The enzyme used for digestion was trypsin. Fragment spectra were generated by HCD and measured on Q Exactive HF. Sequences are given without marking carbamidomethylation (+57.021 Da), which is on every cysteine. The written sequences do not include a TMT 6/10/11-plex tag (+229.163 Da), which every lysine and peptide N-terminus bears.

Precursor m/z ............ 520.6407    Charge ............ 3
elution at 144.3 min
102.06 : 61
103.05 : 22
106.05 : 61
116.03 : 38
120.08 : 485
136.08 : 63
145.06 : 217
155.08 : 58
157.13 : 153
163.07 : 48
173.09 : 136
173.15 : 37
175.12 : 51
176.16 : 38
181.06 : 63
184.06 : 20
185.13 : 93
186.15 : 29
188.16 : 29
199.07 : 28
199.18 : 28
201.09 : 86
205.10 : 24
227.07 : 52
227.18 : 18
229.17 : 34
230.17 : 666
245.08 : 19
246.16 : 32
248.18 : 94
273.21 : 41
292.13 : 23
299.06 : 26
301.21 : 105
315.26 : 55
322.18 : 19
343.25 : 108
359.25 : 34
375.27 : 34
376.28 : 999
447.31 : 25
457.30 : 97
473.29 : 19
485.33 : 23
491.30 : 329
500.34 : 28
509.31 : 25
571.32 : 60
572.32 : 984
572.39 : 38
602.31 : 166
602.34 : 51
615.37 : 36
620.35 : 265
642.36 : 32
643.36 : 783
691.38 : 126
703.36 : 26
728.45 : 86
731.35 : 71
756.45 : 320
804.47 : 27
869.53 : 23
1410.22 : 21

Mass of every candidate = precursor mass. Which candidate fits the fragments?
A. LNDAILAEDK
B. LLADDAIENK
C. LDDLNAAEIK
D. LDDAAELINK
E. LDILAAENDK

A fits best. Matched fragment ions of the b and y series: 12 for A, 2 for B, 2 for C, 2 for D and 4 for E.

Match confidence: very high
Identified fragments:
- 102.06: immonium E
- 157.13: int(AI-CO)
- 173.09: int(AE-CO)
- 185.13: int(AI)
- 199.18: int(IL-CO)
- 201.09: int(AE)
- 227.07: int(ED-H2O)
- 227.18: int(IL)
- 230.17: whole tag
- 245.08: int(ED)
- 246.16: y2²⁺
- 315.26: a1
- 343.25: b1
- 359.25: y1-NH3
- 376.28: y1
- 457.30: b2
- 473.29: y2-H2O
- 491.30: y2
- 572.32: b3
- 602.34: y3-H2O
- 615.37: a4
- 620.35: y3
- 643.36: b4
- 691.38: y4
- 728.45: a5
- 756.45: b5
- 804.47: y5
- 869.53: b6